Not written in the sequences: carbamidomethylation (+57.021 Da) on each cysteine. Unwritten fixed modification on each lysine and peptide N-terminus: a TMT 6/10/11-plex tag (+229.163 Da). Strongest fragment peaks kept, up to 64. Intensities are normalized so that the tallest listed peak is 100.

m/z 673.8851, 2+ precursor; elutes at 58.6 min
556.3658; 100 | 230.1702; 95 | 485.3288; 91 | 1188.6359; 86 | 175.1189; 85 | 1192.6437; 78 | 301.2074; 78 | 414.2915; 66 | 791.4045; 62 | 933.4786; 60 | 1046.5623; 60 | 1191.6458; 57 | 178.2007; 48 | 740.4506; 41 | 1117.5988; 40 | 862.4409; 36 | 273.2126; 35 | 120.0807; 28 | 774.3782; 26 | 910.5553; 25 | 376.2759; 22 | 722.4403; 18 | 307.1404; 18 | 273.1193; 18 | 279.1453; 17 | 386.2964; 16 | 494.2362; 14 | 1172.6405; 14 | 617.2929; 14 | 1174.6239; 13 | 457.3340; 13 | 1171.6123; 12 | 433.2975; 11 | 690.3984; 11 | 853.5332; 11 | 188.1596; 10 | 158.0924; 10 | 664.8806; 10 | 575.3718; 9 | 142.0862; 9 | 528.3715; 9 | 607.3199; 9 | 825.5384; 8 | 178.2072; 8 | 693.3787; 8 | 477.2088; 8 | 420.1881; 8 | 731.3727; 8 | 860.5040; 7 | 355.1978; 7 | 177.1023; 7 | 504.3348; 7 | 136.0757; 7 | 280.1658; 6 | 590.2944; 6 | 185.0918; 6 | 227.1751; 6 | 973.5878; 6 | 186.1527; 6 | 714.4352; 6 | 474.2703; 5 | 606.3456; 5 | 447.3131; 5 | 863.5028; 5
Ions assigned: 175.1189 = y1 +R; 494.2362 = y4 +GFD; 607.3199 = y5 +L; 791.4045 = y7 +PS; 862.4409 = y8 +A; 933.4786 = y9 +A; 1046.5623 = y10 +L; 301.2074 = b1 +A; 414.2915 = b2 +L; 485.3288 = b3 +A; 556.3658 = b4 +A; 740.4506 = b6 +PS; 853.5332 = b7 +L; 910.5553 = b8 +G; 1172.6405 = b10 +FD; 158.0924 = y1-NH3; 273.1193 = y2-NH3; 420.1881 = y3-NH3; 477.2088 = y4-NH3; 590.2944 = y5-NH3; 774.3782 = y7-NH3; 722.4403 = b6-H2O; 273.2126 = a1; 386.2964 = a2; 457.3340 = a3; 528.3715 = a4; 825.5384 = a7; 664.8806 = p-H2O 2+; 185.0918 = int PS; 355.1978 = int PSLG; 617.2929 = int PSLGFD; 120.0807 = imm. F; 230.1702 = cleaved tag
Sequence: ALAAPSLGFDR
Confidence in the match: almost certain
Modified residues: only the fixed ones
Calculated mass: 1345.7557 Da
Precursor error: -0.0 ppm
Matched intensity: 67%
Bonds covered: 8 of 10
Protein match: Aspartate dehydrogenase domain-containing protein (Aspdh, Q9DCQ2)
Position in protein: 202-212
Taxon: Mus musculus

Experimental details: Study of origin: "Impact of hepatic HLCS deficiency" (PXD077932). Species of origin: Mus musculus. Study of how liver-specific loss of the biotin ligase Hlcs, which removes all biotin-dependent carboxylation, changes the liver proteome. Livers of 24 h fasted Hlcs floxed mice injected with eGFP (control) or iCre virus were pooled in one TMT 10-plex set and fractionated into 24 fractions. Sample conditions: run type: fraction series; material: liver; genotype: Hlcs floxed; time: 24 h fasted; tmt mix: eGFP-injected control and iCre-injected Hlcs liver knockout; fraction: 6. Protein digestion was performed with trypsin. Acquisition details: instrument Orbitrap Fusion Lumos, fragmentation HCD.